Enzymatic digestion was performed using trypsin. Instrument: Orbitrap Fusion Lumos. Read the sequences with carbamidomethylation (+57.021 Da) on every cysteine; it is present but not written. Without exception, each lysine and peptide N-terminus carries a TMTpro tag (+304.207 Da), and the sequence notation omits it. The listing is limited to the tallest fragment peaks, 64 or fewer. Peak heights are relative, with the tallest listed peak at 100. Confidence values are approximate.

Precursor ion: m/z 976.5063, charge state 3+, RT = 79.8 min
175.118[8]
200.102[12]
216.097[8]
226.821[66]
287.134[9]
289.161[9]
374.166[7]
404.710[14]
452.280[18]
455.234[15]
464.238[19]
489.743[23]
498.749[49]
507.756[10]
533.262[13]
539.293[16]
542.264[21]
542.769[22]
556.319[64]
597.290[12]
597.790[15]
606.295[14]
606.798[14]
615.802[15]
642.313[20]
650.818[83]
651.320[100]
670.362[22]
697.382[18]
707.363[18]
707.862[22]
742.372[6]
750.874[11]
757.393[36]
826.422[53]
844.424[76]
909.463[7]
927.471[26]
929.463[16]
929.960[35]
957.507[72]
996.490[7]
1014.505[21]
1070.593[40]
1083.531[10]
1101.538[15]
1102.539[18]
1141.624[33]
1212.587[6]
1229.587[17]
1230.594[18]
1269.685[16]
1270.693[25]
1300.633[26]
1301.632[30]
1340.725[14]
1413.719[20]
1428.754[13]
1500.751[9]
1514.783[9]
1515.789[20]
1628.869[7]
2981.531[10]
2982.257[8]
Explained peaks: y1+ +R (175.12); y2+ +N (289.16); y5+ +PGL (556.32); y6+ +N (670.36); y7+ +S (757.39); y8+ +S (844.42); y9+ +I (957.51); y10+ +I (1070.59); y11+ +A (1141.62); y12+ +Q (1269.69); y13+ +A (1340.73); y15+ +SS (1514.78); b1+ +F (452.28); b4+ +TGS (697.38); b5+ +E (826.42); b6+ +T (927.47); b7+ +S (1014.51); b8+ +S (1101.54); b9+ +Q (1229.59); b10+ +A (1300.63); b11+ +L (1413.72); b12+ +S (1500.75); y5-NH3+ (539.29); b6-H2O+ (909.46); b7-H2O+ (996.49); b8-H2O+ (1083.53); internal QA (200.10); internal SQ (216.10); internal SQA (287.13); internal SSQA (374.17); b8+ 13C (1102.54); b9+ 13C (1230.59); y12+ 13C (1270.69); b10+ 13C (1301.63)
Best candidate: FTGSETSSQALSSAQAIISSNPGLNR
Match probability: 0.99
Modifications: only the fixed ones
Theoretical neutral mass: 2926.4957 Da
Matched intensity: 53%
Backbone bonds with an ion: 21 of 25
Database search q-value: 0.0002
Measured neutral mass: 2926.497 Da